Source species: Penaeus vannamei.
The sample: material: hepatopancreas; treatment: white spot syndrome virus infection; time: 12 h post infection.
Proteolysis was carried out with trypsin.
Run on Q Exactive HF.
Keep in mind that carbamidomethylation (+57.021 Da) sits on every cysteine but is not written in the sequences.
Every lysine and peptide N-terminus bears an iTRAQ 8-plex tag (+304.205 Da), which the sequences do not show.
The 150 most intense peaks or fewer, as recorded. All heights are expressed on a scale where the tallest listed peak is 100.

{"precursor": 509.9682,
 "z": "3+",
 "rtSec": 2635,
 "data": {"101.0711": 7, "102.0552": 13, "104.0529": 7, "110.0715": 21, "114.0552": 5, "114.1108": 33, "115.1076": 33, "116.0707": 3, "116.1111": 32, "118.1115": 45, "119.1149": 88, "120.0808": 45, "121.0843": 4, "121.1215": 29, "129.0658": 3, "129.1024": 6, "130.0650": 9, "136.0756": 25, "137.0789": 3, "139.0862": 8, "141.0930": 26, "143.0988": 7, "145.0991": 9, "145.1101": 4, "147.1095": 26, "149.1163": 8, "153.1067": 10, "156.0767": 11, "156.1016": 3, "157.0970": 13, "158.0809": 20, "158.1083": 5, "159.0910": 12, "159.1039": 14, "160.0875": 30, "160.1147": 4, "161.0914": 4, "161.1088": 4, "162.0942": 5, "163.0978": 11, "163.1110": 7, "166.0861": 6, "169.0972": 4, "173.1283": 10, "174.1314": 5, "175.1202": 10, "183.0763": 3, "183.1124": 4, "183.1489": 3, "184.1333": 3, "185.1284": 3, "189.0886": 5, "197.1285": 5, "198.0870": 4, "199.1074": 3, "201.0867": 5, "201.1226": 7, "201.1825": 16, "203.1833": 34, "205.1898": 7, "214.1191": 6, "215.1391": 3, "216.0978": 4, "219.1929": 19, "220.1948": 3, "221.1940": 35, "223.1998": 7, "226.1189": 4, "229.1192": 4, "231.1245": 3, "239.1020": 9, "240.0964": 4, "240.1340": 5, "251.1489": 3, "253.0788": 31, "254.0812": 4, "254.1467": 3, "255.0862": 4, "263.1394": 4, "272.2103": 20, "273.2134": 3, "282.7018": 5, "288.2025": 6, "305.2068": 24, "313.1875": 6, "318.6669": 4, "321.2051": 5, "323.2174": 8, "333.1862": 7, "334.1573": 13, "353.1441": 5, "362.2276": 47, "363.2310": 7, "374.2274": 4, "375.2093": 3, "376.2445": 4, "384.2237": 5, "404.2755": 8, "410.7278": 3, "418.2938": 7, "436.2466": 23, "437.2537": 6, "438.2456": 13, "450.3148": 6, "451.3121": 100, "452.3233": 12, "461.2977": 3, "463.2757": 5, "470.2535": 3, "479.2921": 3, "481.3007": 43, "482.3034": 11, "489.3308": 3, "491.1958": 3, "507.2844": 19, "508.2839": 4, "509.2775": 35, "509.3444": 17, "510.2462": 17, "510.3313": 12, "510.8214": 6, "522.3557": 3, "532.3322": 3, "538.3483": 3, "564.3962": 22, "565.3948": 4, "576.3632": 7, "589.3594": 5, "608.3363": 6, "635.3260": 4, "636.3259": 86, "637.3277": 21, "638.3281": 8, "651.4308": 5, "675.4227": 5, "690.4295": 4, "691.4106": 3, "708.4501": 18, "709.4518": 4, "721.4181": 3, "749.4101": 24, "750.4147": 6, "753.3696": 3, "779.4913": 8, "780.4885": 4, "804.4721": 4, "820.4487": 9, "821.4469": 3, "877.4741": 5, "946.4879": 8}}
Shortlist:
#1 MAEIAGSLK (confidence 0.99)
PTMs: only the fixed ones
Chemical formula: C53[13C]14H118N16[15N]2O19S
Error: -8.1 ppm
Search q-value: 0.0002
From protein: Beta-glucuronidase (C7M84_021841, A0A423S8R7)
Protein positions: 73-81
Species: Penaeus vannamei
Order not shown by the fragments: none
Interpreted peaks: 102.0552 imm. E, 104.0529 imm. M, 114.1108 tag reporter, 115.1076 tag reporter, 116.1111 tag reporter, 118.1115 tag reporter, 119.1149 tag reporter, 121.1215 tag reporter, 198.0870 AGS-H2O internal, 216.0978 AGS internal, 282.7018 y2++, 305.2068 cleaved tag, 436.2466 b1, 437.2537 b1 13C, 451.3121 y1, 479.2921 a2, 507.2844 b2, 508.2839 b2 13C, 564.3962 y2, 565.3948 y2 13C, 608.3363 a3, 636.3259 b3, 637.3277 b3 13C, 638.3281 b3 13C2, 651.4308 y3, 690.4295 y4-H2O, 691.4106 y4-NH3, 708.4501 y4, 709.4518 y4 13C, 721.4181 a4, 749.4101 b4, 750.4147 b4 13C, 779.4913 y5, 780.4885 y5 13C, 820.4487 b5, 821.4469 b5 13C, 877.4741 b6, 946.4879 b7-H2O